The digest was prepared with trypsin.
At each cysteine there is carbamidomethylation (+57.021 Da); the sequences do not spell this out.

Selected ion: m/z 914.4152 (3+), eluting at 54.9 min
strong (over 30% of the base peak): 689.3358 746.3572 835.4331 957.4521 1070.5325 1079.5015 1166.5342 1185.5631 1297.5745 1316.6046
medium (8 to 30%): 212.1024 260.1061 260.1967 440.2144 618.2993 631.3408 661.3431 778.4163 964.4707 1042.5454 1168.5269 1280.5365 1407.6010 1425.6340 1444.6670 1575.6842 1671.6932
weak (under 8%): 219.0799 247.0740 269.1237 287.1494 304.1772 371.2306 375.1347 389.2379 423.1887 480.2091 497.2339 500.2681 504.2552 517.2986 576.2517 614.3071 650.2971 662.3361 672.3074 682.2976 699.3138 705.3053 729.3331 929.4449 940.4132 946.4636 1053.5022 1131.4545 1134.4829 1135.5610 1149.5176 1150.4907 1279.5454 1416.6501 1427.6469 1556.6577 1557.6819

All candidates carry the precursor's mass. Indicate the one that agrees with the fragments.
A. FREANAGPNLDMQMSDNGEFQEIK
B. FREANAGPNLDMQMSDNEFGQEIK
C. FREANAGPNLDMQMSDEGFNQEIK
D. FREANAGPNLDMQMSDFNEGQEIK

C: FREANAGPNLDMQMSDEGFNQEIK. Tally of matched b and y ions: 21 for A, 21 for B, 24 for C and 21 for D.

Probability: 0.99
Explained peaks:
- y_2, 260.1967
- y_3, 389.2379
- y_4, 517.2986
- y_5, 631.3408
- y_6, 778.4163
- y_7, 835.4331
- y_8, 964.4707
- y_9, 1079.5015
- y_10, 1166.5342
- y_11, 1297.5745
- y_12, 1425.6340
- y_13, 1556.6577
- y_14, 1671.6932
- b_2, 304.1772
- b_4, 504.2552
- b_5, 618.2993
- b_6, 689.3358
- b_7, 746.3572
- b_9, 957.4521
- b_10, 1070.5325
- b_11, 1185.5631
- b_12, 1316.6046
- b_13, 1444.6670
- b_14, 1575.6842
- y_3-H2O, 371.2306
- y_4-NH3, 500.2681
- y_5-NH3, 614.3071
- y_8-H2O, 946.4636
- y_10-NH3, 1149.5176
- y_11-H2O, 1279.5454
- y_11-NH3, 1280.5365
- b_2-NH3, 287.1494
- b_6-NH3, 672.3074
- b_7-NH3, 729.3331
- b_10-NH3, 1053.5022
- b_11-NH3, 1168.5269
- b_12-NH3++, 650.2971
- b_13-NH3, 1427.6469
- b_14-H2O, 1557.6819
- a_6, 661.3431
- a_10, 1042.5454
- internal PN, 212.1024
- internal MS, 219.0799
- internal DM, 247.0740
- internal MQ, 260.1061
- internal GPN, 269.1237
- internal DMQ, 375.1347
- internal PNLD, 440.2144
- internal PNLDMQ, 699.3138